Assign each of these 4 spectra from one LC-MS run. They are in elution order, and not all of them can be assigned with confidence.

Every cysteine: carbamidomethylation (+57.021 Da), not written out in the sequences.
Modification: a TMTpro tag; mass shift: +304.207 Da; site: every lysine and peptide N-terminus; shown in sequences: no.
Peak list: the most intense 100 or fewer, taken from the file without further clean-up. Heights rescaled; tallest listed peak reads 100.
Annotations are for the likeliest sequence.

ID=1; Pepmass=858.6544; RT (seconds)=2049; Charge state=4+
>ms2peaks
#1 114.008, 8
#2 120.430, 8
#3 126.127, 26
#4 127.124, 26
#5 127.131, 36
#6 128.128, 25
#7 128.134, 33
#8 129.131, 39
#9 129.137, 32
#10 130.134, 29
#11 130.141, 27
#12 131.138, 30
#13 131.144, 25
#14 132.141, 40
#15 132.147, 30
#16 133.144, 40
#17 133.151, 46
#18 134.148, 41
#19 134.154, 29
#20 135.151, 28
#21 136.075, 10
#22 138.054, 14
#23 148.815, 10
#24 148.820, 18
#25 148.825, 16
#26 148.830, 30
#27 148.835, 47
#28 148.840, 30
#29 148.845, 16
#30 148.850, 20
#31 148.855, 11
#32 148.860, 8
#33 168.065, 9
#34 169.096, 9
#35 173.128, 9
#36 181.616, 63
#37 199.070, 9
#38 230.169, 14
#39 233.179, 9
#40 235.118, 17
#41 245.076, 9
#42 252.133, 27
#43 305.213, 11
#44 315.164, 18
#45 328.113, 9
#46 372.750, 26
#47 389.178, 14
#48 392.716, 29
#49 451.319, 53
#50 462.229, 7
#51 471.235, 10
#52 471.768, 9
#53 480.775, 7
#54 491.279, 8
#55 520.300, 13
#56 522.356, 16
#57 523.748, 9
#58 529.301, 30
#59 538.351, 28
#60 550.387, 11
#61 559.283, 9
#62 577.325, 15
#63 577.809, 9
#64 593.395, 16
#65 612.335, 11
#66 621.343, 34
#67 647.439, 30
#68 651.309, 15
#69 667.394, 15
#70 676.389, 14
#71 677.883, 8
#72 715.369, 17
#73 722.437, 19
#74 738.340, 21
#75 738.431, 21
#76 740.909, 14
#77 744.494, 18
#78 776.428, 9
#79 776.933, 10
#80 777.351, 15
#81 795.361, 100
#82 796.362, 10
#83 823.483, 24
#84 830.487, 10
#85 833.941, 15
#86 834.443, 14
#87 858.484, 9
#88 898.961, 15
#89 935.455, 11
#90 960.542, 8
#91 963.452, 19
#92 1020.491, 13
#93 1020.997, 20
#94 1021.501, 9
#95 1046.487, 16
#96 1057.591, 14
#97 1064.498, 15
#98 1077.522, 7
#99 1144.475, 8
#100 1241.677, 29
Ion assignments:
- reporter, 126.127
- reporter, 127.124
- reporter, 127.131
- reporter, 128.128
- reporter, 128.134
- reporter, 129.131
- reporter, 129.137
- reporter, 130.134
- reporter, 130.141
- reporter, 131.138
- reporter, 131.144
- reporter, 132.141
- reporter, 132.147
- reporter, 133.144
- reporter, 133.151
- reporter, 134.148
- reporter, 134.154
- reporter, 135.151
- intact tag, 305.213
- internal-TVN, 315.164
- y1, 451.319
- y6-18^2, 471.768
- y6^2, 480.775
- b2, 491.279
- y7-18^2, 520.300
- y2, 522.356
- y7^2, 529.301
- y3, 593.395
- y9-18^2, 612.335
- y9^2, 621.343
- b3, 651.309
- y10^2, 677.883
- y4, 722.437
- b4, 738.340
- b5-18, 777.351
- b5, 795.361
- b5 M+1, 796.362
- y5, 823.483
- a7, 935.455
- y6, 960.542
- b7, 963.452
- b8-18, 1046.487
- y7, 1057.591
- b8, 1064.498
- y9, 1241.677
Shortlist:
#1 GECSGPATVNNS(ph)SDTESIPSPHTEAAK - very low, 30%
#2 GECSGPATVNNSS(ph)DTESIPSPHTEAAK - very low, 25%
#3 GECSGPATVNNSSDTES(ph)IPSPHTEAAK - very low, 15%
#4 GECSGPAT(ph)VNNSSDTESIPSPHTEAAK - very low, 15%
#5 something else - very low, 15%
Protein's organism: Homo sapiens

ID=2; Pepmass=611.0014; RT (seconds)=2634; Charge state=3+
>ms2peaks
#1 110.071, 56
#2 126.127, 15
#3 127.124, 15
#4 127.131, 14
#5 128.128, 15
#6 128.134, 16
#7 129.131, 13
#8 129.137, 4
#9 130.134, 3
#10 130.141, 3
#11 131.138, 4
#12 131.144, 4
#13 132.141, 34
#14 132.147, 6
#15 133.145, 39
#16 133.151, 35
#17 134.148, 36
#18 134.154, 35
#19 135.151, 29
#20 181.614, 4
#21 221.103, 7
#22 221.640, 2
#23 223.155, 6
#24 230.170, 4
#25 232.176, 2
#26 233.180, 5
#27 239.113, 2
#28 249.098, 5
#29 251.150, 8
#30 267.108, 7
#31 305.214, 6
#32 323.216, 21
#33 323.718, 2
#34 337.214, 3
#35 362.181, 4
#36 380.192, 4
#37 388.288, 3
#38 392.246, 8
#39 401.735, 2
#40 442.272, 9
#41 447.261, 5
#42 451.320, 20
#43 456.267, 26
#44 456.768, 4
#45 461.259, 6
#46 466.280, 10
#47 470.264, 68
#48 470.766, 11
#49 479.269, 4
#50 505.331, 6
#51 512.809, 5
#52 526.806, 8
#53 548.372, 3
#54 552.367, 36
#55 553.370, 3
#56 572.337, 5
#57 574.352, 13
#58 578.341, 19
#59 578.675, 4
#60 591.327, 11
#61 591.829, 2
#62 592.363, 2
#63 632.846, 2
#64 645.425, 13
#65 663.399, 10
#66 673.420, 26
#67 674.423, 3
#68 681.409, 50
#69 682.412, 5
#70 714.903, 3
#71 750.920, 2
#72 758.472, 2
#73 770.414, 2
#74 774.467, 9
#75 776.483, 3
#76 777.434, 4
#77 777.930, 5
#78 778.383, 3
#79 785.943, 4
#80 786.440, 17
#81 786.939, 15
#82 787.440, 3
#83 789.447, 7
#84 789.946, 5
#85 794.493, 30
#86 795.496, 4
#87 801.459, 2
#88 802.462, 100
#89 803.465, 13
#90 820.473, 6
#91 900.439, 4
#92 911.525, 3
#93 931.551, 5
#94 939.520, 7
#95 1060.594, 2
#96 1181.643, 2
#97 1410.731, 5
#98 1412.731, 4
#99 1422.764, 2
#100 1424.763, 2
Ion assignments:
- immonium H, 110.071
- reporter, 126.127
- reporter, 127.124
- reporter, 127.131
- reporter, 128.128
- reporter, 128.134
- reporter, 129.131
- reporter, 129.137
- reporter, 130.134
- reporter, 130.141
- reporter, 131.138
- reporter, 131.144
- reporter, 132.141
- reporter, 132.147
- reporter, 133.145
- reporter, 133.151
- reporter, 134.148
- reporter, 134.154
- reporter, 135.151
- internal-HL-28, 223.155
- internal-EH-28, 239.113
- internal-EH-18, 249.098
- internal-HL, 251.150
- internal-EH, 267.108
- intact tag, 305.214
- internal-EHL-18, 362.181
- internal-EHL, 380.192
- b1, 392.246
- y1, 451.320
- y5^2, 466.280
- b6-98^2, 470.264
- b6-98^2 M+1, 470.766
- b2, 505.331
- b7-98^2, 526.806
- y2, 552.367
- y2 M+1, 553.370
- b3-98, 574.352
- parent-98^3, 578.341
- parent-98^3 M+1, 578.675
- b8-98^2, 591.327
- b8-98^2 M+1, 591.829
- y3-18, 663.399
- b4-98, 673.420
- b4-98 M+1, 674.423
- y3, 681.409
- y3 M+1, 682.412
- y4-18, 776.483
- y4, 794.493
- y4 M+1, 795.496
- b5-98, 802.462
- b5-98 M+1, 803.465
- b5, 900.439
- y5, 931.551
- b6-98, 939.520
- y6, 1060.594
- b8-98, 1181.643
Shortlist:
#1 SLS(ph)VEHLETK - very high, 99%
Theoretical neutral mass: 1829.9785 Da
Precursor mass error: +2.1 ppm
Protein's organism: Homo sapiens

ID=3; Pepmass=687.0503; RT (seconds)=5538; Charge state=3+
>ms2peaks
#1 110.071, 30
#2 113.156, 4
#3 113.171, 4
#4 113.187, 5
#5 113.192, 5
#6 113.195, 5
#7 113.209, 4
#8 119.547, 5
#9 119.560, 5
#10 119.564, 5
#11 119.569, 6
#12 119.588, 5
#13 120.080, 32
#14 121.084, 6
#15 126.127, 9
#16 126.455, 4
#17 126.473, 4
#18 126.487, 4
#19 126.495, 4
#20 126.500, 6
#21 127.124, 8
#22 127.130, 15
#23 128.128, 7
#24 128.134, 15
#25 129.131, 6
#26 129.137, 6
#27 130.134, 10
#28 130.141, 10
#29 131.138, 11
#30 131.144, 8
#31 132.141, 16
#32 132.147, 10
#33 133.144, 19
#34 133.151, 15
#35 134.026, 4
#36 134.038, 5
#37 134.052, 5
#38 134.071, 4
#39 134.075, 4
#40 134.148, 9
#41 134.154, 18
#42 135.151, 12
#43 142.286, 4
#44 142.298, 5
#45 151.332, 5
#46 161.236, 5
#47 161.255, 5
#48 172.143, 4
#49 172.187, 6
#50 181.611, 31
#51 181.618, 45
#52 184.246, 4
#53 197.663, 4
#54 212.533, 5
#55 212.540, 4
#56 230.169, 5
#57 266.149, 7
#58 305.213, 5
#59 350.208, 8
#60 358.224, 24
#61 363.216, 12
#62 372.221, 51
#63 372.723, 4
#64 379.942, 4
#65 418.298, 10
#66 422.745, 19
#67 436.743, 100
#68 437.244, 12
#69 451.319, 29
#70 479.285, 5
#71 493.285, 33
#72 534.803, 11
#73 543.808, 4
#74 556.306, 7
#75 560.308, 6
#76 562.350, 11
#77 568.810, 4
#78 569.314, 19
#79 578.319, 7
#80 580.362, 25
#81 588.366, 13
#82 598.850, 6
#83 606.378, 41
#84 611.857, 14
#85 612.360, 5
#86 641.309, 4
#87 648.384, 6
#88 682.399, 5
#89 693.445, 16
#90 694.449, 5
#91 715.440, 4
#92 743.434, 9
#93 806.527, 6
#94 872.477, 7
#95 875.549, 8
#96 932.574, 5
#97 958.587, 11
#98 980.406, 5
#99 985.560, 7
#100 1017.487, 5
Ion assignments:
- immonium H, 110.071
- reporter, 126.127
- reporter, 127.124
- reporter, 127.130
- reporter, 128.128
- reporter, 128.134
- reporter, 129.131
- reporter, 129.137
- reporter, 130.134
- reporter, 130.141
- reporter, 131.138
- reporter, 131.144
- reporter, 132.141
- reporter, 132.147
- reporter, 133.144
- reporter, 133.151
- reporter, 134.148
- reporter, 134.154
- reporter, 135.151
- intact tag, 305.213
- b4-18^2, 363.216
- b4^2, 372.221
- b4^2 M+1, 372.723
- b1, 418.298
- b5^2, 436.743
- b5^2 M+1, 437.244
- y1, 451.319
- b6^2, 493.285
- b7-18^2, 534.803
- b7^2, 543.808
- y2-18, 562.350
- b8-98^2, 578.319
- y2, 580.362
- b3-18, 588.366
- b3, 606.378
- y3, 693.445
- y3 M+1, 694.449
- a4, 715.440
- b4, 743.434
- y4, 806.527
- b5, 872.477
- y5-98, 875.549
- b6, 985.560
Shortlist:
#1 LSTHELTS(ph)LLEK - high, 85%
#2 LSTHELT(ph)SLLEK - very low, 10%
Theoretical neutral mass: 2058.1259 Da
Precursor mass error: +1.5 ppm
Protein's organism: Homo sapiens

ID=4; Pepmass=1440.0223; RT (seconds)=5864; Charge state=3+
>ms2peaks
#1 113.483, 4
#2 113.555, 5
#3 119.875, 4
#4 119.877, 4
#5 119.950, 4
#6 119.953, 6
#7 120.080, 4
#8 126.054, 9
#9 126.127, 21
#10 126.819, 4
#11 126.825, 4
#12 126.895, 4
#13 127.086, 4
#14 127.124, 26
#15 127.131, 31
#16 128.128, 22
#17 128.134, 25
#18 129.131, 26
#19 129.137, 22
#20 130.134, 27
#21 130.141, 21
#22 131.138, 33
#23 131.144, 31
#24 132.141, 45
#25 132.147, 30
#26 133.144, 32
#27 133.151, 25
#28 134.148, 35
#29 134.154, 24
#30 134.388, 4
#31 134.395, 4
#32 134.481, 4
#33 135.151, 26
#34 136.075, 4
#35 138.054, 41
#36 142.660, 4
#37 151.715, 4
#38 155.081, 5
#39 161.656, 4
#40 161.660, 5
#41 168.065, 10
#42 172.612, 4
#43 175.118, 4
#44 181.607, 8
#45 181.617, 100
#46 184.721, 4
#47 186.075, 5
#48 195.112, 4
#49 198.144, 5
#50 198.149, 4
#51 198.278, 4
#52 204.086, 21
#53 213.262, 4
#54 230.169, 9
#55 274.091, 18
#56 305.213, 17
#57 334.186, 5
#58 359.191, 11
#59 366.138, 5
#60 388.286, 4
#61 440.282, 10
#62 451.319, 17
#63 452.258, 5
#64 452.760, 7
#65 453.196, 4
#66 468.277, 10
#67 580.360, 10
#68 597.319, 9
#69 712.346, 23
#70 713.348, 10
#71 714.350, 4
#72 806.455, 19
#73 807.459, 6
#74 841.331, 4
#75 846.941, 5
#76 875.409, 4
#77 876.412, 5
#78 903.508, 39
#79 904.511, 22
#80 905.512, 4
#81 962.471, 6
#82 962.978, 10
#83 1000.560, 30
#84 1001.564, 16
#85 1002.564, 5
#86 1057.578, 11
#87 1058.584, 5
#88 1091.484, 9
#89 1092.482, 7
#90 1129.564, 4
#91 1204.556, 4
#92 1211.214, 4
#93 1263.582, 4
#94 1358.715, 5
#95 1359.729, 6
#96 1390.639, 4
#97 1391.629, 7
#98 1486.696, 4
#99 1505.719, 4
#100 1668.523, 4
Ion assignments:
- immonium F, 120.080
- reporter, 126.127
- reporter, 127.124
- reporter, 127.131
- reporter, 128.128
- reporter, 128.134
- reporter, 129.131
- reporter, 129.137
- reporter, 130.134
- reporter, 130.141
- reporter, 131.138
- reporter, 131.144
- reporter, 132.141
- reporter, 132.147
- reporter, 133.144
- reporter, 133.151
- reporter, 134.148
- reporter, 134.154
- reporter, 135.151
- immonium Y, 136.075
- intact tag, 305.213
- a1, 440.282
- y1, 451.319
- y5^2, 452.258
- internal-PPEE, 453.196
- b1, 468.277
- y2, 580.360
- b2, 597.319
- b3, 712.346
- b3 M+1, 713.348
- b3 M+2, 714.350
- y4, 806.455
- y4 M+1, 807.459
- b4, 875.409
- b4 M+1, 876.412
- y5, 903.508
- y5 M+1, 904.511
- y5 M+2, 905.512
- y6, 1000.560
- y6 M+1, 1001.564
- y6 M+2, 1002.564
- y7, 1057.578
- y7 M+1, 1058.584
- b6, 1091.484
- b6 M+1, 1092.482
- b7, 1204.556
- y10, 1358.715
- y10 M+1, 1359.729
- b9, 1390.639
Shortlist:
#1 YEDYSELGELPPRS(ph)PLEPVCEDGPFGPPPEEK - high, 90%
Theoretical neutral mass: 4317.0362 Da
Precursor mass error: +2.1 ppm
Protein's organism: Homo sapiens

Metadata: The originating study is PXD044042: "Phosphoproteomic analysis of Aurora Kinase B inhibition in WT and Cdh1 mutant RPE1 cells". The origin of the sample is Homo sapiens. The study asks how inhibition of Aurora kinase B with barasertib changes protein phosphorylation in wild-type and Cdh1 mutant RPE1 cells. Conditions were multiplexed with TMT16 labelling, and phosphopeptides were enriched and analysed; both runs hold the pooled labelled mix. Experimental condition: strain: RPE1; material: cells; tmt mix: wild type and Cdh1 mutant, barasertib and untreated. Proteins were subjected to digestion with trypsin. Instrument = Orbitrap Eclipse; fragmentation = HCD.